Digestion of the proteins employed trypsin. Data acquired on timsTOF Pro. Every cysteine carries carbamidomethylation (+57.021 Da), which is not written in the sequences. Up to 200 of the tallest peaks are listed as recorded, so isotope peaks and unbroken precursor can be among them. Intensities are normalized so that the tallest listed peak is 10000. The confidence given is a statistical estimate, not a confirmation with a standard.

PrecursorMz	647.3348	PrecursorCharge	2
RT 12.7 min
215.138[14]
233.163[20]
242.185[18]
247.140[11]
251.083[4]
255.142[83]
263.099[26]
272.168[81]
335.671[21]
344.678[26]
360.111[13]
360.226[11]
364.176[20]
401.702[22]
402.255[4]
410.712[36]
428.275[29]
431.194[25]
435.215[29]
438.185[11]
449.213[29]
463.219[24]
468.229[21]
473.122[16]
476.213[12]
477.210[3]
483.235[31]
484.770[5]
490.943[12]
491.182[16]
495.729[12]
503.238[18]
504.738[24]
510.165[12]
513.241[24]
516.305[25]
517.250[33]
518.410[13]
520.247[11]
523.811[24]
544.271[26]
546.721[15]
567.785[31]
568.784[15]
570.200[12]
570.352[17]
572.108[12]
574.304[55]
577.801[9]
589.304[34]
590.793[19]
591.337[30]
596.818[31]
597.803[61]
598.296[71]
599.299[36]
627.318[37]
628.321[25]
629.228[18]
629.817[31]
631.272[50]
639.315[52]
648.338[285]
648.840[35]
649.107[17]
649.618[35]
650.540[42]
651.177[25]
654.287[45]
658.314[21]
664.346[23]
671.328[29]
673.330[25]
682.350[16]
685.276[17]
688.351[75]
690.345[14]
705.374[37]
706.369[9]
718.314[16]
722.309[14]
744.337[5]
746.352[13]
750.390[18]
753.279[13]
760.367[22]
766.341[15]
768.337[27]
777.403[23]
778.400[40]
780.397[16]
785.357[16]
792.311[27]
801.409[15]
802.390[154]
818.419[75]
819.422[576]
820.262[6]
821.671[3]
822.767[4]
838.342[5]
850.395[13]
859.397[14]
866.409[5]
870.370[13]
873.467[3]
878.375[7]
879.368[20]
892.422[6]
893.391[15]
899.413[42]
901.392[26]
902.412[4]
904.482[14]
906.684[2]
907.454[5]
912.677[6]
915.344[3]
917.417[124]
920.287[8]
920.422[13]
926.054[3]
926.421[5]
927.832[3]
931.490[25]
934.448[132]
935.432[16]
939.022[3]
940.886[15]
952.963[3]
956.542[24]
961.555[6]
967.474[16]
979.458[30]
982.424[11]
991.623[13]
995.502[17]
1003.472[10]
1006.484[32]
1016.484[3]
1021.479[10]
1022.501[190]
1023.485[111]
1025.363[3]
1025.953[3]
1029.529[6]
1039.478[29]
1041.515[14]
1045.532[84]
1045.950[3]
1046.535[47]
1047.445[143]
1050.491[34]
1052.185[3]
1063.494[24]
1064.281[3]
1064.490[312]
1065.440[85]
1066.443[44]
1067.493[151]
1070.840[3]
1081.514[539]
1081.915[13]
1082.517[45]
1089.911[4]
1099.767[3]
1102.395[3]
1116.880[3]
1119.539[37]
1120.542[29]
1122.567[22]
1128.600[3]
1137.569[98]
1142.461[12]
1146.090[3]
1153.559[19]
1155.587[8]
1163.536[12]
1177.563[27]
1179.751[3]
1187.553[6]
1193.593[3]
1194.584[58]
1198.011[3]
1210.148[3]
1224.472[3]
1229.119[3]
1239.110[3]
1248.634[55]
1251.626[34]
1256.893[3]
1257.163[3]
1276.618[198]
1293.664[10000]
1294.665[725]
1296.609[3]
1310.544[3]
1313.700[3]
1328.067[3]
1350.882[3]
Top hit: VIFDNNYRPR
Conf.: 90%
Runners-up: none close
Modifications: none
Elemental formula: C58H88N18O16
Theoretical neutral mass: 1292.6626 Da
Intensity explained: 78%
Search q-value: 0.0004
Order taken from the database: none
Fragment matches:
mz,ion
272.168,y2
428.275,y3
591.337,y4
705.374,y5
819.422,y6
934.448,y7
1081.514,y8
1194.584,y9
597.803,y9(2+)
360.226,b3
589.304,b5
866.409,b7
1022.501,b8
1119.539,b9
255.142,y2-17
574.304,y4-17
688.351,y5-17
344.678,y5-17(2+)
802.390,y6-17
401.702,y6-17(2+)
917.417,y7-17
1063.494,y8-18
1064.490,y8-17
1177.563,y9-17
503.238,b8-17(2+)
1293.664,precursor
1082.517,y8+i
1120.542,b9+i
1294.665,precursor+i